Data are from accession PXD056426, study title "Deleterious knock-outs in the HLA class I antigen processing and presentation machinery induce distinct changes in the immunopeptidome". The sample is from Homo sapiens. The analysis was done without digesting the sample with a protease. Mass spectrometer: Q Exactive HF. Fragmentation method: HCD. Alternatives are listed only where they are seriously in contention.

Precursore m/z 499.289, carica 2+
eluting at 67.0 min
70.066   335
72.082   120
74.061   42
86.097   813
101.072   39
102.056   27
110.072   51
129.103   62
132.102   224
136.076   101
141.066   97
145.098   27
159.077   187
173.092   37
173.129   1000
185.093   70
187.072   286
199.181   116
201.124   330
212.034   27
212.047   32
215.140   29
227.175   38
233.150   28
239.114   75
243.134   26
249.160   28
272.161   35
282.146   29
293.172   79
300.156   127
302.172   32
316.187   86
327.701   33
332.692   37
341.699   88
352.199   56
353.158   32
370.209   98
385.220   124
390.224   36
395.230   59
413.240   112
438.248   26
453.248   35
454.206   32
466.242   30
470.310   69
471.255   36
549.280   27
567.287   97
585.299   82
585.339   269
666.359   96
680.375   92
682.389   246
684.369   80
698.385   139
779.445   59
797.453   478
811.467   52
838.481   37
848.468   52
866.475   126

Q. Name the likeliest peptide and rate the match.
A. TVIRDPPSI - 0.99

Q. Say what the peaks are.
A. 132.10: y1, 316.19: y3, 413.24: y4, 684.37: y6, 797.45: y7, 201.12: b2, 470.31: b4, 585.34: b5, 293.17: b5++, 682.39: b6, 341.70: b6++, 779.45: b7, 390.22: b7++, 866.48: b8, 395.23: y4-H2O, 666.36: y6-H2O, 332.69: b6-H2O++, 848.47: b8-H2O, 74.06: a1, 173.13: a2, 838.48: a8, 185.09: int. PS, 282.15: int. PPS, 385.22: int. IRD, 466.24: int. RDPP, 70.07: immonium P, 72.08: immonium V, 86.10: immonium L/I

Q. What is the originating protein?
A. Chromatin assembly factor 1 subunit B (CHAF1B, Q13112), residues 444 to 452.

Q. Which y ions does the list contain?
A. y1, y3, y4, y6 and y7.

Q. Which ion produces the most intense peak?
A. mz=173.129; ion=a2; description=the first 2 residues (TV), charge 1+, minus CO